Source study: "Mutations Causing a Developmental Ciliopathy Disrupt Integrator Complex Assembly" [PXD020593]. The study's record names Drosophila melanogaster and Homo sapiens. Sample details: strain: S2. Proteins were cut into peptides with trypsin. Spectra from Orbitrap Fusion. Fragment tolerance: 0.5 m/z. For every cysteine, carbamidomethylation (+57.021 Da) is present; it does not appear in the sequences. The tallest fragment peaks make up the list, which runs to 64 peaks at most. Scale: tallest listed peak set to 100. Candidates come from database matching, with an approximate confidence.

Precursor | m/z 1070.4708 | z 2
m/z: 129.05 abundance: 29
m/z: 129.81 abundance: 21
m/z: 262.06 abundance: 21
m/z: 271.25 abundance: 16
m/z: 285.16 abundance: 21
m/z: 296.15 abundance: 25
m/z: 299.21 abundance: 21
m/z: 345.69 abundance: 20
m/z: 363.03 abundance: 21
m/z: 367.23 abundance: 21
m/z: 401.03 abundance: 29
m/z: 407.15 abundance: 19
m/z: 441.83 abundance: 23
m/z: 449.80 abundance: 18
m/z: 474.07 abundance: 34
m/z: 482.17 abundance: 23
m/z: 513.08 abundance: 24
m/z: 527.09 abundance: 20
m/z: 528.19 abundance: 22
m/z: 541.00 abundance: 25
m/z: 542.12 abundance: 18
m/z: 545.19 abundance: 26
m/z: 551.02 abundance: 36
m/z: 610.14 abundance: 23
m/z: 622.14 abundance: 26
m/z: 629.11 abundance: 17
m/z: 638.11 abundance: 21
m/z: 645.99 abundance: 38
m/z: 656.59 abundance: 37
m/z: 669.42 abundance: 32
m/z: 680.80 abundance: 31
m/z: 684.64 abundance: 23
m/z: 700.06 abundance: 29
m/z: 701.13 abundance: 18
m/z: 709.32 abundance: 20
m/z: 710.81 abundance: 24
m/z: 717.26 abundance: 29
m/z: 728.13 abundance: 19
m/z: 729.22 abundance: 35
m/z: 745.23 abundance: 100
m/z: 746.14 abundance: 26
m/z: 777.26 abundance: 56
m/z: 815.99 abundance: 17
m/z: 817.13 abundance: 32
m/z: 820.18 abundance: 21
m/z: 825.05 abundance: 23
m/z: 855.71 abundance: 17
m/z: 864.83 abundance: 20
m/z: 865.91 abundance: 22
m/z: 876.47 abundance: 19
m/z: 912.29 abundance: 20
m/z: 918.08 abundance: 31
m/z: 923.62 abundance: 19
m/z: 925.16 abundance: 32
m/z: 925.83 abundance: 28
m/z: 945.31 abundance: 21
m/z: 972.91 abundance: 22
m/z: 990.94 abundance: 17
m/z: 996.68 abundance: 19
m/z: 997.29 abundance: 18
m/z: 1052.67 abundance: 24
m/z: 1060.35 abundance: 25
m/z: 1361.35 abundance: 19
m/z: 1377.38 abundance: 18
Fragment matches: 551.02 (y5) | 1377.38 (y13) | 825.05 (y16^2+ +ATV) | 262.06 (b2 +NM(ox)) | 129.05 (y1-H2O) | 474.07 (b4-H2O) | 545.19 (b5-H2O) | 745.23 (b7-H2O) | 363.03 (b3 or y3) | 746.14 (b7-H2O iso1)
Suggested sequence: NM(ox)TEATVPNSPTTNDTSSEK, 0.90
Chemical formula: C84H138N24O39S
Mass error: -0.2 ppm
Matched intensity: 21%
Backbone bonds with an ion: 4 of 19
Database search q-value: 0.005
From protein: Protein split ends (spen, Q8SX83)
Residues: 2755-2774
Order not fixed by the main ion series: N1-M2, T3-E4, A5-V7, P8-D15, T16-K20